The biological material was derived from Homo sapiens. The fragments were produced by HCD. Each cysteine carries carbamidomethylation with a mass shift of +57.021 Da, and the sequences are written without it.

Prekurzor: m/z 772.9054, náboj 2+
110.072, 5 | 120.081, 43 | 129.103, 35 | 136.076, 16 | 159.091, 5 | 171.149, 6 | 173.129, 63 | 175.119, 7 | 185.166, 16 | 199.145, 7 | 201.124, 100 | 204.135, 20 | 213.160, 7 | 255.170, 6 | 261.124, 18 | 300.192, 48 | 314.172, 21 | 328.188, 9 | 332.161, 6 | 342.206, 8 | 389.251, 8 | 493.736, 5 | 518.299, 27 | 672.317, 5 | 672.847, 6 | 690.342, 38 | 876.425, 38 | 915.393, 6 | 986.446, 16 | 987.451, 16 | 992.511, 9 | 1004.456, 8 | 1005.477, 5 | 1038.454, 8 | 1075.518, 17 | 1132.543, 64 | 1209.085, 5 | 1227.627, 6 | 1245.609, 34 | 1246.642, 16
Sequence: TVVLGAQWGDEGKGK (secure)
Mods: none
Formula: C68H109N19O22
Theoretical neutral mass: 1543.7995 Da
Backbone bonds with an ion: 9 of 14
Annotation:
b2	201.124
y11	1132.543
a2	173.129
b3	300.192
y8	876.425
y7	690.342
y1-H2O	129.103
y5	518.299
y2	204.135
y10	1075.518
y9-NH3	987.451
internal VL-CO	185.166
y4	389.251
internal VV	199.145
internal VL	213.160
internal VV-CO	171.149
y13(2+)	672.847
immonium W	159.091
y9-H2O(2+)	493.736